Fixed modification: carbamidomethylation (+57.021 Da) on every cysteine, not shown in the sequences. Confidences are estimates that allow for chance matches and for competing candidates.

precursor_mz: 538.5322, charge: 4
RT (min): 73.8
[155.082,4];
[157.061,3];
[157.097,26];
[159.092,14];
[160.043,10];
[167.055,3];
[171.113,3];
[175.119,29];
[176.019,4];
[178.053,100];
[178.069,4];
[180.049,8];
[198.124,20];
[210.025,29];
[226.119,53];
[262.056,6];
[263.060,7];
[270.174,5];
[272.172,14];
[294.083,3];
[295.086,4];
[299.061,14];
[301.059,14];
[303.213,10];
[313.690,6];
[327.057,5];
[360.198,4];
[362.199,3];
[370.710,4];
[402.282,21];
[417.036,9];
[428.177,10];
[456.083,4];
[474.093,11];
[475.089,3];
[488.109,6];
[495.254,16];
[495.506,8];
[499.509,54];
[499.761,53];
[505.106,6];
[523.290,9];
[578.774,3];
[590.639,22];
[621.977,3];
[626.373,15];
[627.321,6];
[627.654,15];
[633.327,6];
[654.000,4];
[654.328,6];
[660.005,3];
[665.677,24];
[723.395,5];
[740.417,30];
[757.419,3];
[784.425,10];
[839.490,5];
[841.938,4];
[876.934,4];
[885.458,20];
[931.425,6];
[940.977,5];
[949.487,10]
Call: GVPQSDGERLSWVNSHVKR, 99%
PTMs: none | Elemental formula: C92H147N31O29 | Intensity explained: 49% | Backbone bonds with an ion: 12 of 18 | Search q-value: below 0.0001 | Organism: Leishmania tarentolae | Order not fixed by the main ion series: G1-V2, G7-W12
Identified fragments:
[155.082,4] unknown;
[157.061,3] unknown;
[157.097,26] b2;
[159.092,14] imm. W;
[160.043,10] unknown;
[167.055,3] unknown;
[171.113,3] unknown;
[175.119,29] y1;
[176.019,4] unknown;
[178.053,100] unknown;
[178.069,4] unknown;
[180.049,8] unknown;
[198.124,20] unknown;
[210.025,29] unknown;
[226.119,53] unknown;
[262.056,6] unknown;
[263.060,7] unknown;
[270.174,5] y4++;
[272.172,14] unknown;
[294.083,3] unknown;
[295.086,4] unknown;
[299.061,14] unknown;
[301.059,14] unknown;
[303.213,10] y2;
[313.690,6] y5++;
[327.057,5] unknown;
[360.198,4] unknown;
[362.199,3] y6-NH3++;
[370.710,4] y6++;
[402.282,21] y3;
[417.036,9] unknown;
[428.177,10] internal PQSD;
[456.083,4] unknown;
[474.093,11] unknown;
[475.089,3] unknown;
[488.109,6] unknown;
[495.254,16] unknown;
[495.506,8] unknown;
[499.509,54] y17++++;
[499.761,53] y17++++ isotope;
[505.106,6] unknown;
[523.290,9] y13+++;
[578.774,3] unknown;
[590.639,22] y15+++;
[621.977,3] unknown;
[626.373,15] y5;
[627.321,6] unknown;
[627.654,15] unknown;
[633.327,6] y16+++;
[654.000,4] unknown;
[654.328,6] unknown;
[660.005,3] unknown;
[665.677,24] y17+++;
[723.395,5] y6-NH3;
[740.417,30] y6;
[757.419,3] unknown;
[784.425,10] y13++;
[839.490,5] y7;
[841.938,4] y14++;
[876.934,4] y15-NH3++;
[885.458,20] y15++;
[931.425,6] unknown;
[940.977,5] y16-NH3++;
[949.487,10] y16++

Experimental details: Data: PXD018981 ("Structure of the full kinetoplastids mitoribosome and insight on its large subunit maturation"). Species listed for the study: Leishmania tarentolae and Trypanosoma cruzi cruzi. Digest: trypsin. Mass spectrometer Q Exactive, fragmentation HCD.